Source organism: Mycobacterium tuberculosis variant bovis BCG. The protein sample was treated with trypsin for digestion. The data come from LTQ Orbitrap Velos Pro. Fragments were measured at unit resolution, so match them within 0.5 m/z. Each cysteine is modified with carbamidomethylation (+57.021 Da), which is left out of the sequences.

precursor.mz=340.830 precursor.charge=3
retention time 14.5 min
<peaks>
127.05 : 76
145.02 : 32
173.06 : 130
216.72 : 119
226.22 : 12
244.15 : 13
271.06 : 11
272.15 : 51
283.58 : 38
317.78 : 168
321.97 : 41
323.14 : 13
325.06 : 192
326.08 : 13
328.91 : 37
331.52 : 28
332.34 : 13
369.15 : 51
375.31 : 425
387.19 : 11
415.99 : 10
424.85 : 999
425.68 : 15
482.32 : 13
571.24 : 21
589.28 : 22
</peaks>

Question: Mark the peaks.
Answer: y7++ (424.85) | y6++ (375.31) | y5++ (317.78) | b2+ (173.06) | y3++ (216.72) | b3+ (272.15) | b4-H2O+ (369.15) | y8+++ (321.97) | y7+++ (283.58) | a2+ (145.02) | b6+ (589.28) | b6-H2O+ (571.24) | b4+ (387.19)

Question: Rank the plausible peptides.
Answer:
- GDVDSDTRR: 99%

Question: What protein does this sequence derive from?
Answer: ATP synthase subunit alpha (atpA, P9WPU7), residues 122 to 130.